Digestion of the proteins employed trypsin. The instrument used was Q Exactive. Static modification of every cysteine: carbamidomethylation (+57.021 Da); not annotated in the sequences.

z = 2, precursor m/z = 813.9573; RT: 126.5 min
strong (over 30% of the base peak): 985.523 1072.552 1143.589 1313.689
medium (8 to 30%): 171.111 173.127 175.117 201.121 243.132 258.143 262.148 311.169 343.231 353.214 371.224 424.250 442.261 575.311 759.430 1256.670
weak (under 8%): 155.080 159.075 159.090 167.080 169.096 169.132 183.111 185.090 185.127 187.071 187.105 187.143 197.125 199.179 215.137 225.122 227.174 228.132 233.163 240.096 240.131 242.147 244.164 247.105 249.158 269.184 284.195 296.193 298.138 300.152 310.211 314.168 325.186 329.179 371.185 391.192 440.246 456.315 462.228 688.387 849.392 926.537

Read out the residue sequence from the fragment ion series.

Neutral mass 1625.900 Da (precursor m/z 813.9573, 2+).

y series, C-terminal end first, starting from the mass of water plus a proton (19.018):
y1 175.117: +156.099 = R
y2 262.148: +87.031 = S
y3 391.192: +129.044 = E
y4 462.228: +71.036 = A
y5 575.311: +113.083 = L/I
y6 688.387: +113.076 = L/I
y7 759.430: +71.043 = A
y9 985.523: +226.093 = possibly E + P (order not shown)
y10 1072.552: +87.029 = S
y11 1143.589: +71.037 = A
y12 1256.670: +113.081 = L/I
y13 1313.689: +57.019 = G
Final y -> MH+: 313.22 = an unresolved gap

From the N-terminus, the b series, with one proton (1.007) as its origin:
b2 201.121: +200.114 = possibly L/I + S, or T + V (order not shown)
b4 371.224: +170.103 = possibly A + V, or G + L/I (order not shown)

Between the cleavages of b 201.121 and y 1313.689, by the precursor mass: 113.10 = L/I

Combined: [gap 200.114]LGLAS[gap 226.093]ALLAESR. These steps give only the mass of each gap. Read L as L or I.

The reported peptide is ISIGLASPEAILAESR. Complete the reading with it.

200.114 Da is IS, whose residues add up to 200.116.
226.093 Da is PE, whose residues add up to 226.095.
Calculated mass 1625.899 Da; observed 1625.900 Da.

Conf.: confident
Matched peaks: AS internal at 159.075 | SP-H2O internal at 167.080 | IG internal at 171.111 | a2 at 173.127 | y1 at 175.117 | b2-H2O at 183.111 | SP internal at 185.090 | LA internal at 185.127 | IL-CO internal at 199.179 | b2 at 201.121 | IL internal at 227.174 | SIG-H2O internal at 240.131 | GLA internal at 242.147 | SIG internal at 258.143 | y2 at 262.148 | IGL internal at 284.195 | b3-H2O at 296.193 | PEA internal at 298.138 | EAI internal at 314.168 | GLAS internal at 329.179 | a4 at 343.231 | b4-H2O at 353.214 | b4 at 371.224 | y3 at 391.192 | y4 at 462.228 | y5 at 575.311 | y6 at 688.387 | y7 at 759.430 | y9 at 985.523 | y10 at 1072.552 | y11 at 1143.589 | y12 at 1256.670 | y13 at 1313.689